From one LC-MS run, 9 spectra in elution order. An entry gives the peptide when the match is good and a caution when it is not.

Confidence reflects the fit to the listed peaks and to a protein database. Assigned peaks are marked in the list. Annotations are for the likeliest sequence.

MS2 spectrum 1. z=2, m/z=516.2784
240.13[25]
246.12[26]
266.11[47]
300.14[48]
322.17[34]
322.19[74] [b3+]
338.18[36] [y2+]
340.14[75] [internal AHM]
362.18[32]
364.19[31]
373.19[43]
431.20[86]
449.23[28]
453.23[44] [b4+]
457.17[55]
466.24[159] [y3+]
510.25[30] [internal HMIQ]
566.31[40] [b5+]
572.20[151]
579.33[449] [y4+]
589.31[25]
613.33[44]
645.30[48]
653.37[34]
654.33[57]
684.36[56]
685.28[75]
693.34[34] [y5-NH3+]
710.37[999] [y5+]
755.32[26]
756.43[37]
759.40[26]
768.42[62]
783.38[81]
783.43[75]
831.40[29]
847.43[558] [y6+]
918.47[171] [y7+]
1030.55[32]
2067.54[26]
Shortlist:
- LAHMIQYR | 0.99

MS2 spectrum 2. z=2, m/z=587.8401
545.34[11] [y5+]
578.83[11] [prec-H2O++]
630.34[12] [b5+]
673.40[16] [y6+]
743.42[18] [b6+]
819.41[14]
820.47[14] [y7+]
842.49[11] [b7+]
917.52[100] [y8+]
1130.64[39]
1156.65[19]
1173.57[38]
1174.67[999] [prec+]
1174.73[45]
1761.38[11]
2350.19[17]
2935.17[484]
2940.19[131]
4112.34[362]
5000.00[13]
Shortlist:
- TRPFQLVTGR | 0.90

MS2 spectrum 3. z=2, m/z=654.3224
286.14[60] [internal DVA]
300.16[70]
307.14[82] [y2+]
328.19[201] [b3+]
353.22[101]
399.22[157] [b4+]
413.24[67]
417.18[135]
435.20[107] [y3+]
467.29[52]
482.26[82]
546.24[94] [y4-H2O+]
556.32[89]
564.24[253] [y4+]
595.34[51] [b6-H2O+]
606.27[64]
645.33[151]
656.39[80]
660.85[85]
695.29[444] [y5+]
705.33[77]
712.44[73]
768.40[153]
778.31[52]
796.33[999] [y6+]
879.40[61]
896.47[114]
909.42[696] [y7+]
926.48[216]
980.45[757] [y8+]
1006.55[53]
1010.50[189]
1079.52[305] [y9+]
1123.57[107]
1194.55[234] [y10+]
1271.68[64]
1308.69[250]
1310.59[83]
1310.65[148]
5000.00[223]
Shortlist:
- IDVALTMEQC[Carbamidomethyl]K | 0.99

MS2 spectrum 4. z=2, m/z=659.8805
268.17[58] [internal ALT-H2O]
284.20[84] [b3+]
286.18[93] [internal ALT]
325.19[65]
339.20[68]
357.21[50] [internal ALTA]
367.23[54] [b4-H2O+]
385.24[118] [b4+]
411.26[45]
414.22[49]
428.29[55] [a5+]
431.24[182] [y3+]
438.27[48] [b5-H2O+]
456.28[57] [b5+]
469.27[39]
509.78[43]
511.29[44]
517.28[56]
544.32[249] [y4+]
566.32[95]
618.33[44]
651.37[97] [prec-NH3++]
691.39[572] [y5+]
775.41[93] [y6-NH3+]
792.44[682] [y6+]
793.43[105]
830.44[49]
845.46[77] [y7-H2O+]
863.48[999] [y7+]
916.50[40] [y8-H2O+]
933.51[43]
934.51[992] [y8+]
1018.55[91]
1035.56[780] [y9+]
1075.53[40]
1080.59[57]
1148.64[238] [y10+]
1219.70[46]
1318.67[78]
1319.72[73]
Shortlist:
- VALTAATFIQQR | 0.99

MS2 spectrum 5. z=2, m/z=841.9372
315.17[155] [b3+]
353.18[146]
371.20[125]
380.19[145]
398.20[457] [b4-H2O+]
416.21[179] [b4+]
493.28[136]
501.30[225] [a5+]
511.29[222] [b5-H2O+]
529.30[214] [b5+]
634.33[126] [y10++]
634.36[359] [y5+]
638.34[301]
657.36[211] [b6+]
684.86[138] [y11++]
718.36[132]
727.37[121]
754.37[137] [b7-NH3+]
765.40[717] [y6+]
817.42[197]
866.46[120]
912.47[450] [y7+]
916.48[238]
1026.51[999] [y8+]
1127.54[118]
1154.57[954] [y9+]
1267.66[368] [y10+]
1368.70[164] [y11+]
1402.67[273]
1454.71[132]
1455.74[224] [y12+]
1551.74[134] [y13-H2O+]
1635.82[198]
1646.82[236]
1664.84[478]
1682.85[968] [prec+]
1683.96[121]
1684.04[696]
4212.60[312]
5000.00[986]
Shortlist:
- LNSTLQNFMC[Carbamidomethyl]TIIK | 0.99

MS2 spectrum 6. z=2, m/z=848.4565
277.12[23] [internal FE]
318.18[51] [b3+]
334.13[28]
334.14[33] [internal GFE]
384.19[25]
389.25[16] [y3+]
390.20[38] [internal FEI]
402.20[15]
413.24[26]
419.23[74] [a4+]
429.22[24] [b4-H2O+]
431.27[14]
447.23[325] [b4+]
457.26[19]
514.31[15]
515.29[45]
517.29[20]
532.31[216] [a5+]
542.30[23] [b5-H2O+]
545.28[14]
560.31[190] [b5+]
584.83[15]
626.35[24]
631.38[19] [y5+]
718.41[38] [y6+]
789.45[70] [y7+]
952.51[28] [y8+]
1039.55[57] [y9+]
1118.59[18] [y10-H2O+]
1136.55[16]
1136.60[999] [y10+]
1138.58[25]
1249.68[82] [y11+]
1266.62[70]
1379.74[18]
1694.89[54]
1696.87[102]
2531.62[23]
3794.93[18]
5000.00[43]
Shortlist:
- LGFEIPSYASEILTR | 0.99

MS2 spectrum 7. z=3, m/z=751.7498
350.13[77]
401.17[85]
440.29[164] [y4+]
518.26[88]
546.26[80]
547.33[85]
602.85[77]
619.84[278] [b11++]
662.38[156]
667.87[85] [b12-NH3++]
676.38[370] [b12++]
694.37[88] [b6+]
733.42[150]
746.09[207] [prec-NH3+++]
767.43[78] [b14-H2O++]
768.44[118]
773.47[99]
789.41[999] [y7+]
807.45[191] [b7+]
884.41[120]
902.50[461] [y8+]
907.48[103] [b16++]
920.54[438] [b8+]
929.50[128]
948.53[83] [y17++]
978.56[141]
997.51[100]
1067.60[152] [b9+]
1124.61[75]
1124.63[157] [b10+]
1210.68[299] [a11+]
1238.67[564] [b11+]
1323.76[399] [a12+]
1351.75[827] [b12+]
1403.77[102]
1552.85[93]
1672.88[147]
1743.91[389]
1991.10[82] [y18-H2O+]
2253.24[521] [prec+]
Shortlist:
- FPIAQHILFGNLISFDPVPK | 0.99

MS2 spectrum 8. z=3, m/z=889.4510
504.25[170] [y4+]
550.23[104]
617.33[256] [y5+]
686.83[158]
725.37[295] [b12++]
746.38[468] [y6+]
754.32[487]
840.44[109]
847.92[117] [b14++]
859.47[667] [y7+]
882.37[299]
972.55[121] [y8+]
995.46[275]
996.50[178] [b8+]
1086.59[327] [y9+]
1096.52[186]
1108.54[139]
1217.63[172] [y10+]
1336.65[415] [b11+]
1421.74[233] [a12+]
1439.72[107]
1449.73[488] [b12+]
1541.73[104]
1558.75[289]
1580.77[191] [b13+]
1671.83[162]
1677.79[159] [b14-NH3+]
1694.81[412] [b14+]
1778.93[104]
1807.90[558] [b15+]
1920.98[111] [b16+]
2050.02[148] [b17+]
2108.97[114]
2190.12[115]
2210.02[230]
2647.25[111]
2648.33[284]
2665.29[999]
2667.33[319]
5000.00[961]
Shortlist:
- LNAQVFHWPENIMNILELNQSR | 0.45
- LNAQVFHWPENIMNILEINQSR | 0.45
The sequence fits with Ile and with Leu.

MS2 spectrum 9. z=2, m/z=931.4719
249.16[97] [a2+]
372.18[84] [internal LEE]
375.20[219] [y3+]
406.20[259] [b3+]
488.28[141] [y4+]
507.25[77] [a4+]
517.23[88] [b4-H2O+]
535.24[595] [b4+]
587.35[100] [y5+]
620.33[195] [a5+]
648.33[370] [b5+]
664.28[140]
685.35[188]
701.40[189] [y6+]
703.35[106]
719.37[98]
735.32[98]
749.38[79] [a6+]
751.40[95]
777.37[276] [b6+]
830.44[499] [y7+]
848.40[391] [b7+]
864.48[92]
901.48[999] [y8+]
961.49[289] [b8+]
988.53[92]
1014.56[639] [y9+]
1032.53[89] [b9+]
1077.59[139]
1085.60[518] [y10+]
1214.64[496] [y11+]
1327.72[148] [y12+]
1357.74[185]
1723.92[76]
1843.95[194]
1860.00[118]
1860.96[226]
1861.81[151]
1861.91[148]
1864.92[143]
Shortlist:
- YLEEIEALAENVLAER | 0.90

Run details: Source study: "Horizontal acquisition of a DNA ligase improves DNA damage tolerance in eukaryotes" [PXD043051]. organism=Adineta vaga. Conditions of this sample: material: whole animal soluble protein extract. Proteolysis was carried out with trypsin. The experiment used timsTOF Pro as its mass spectrometer.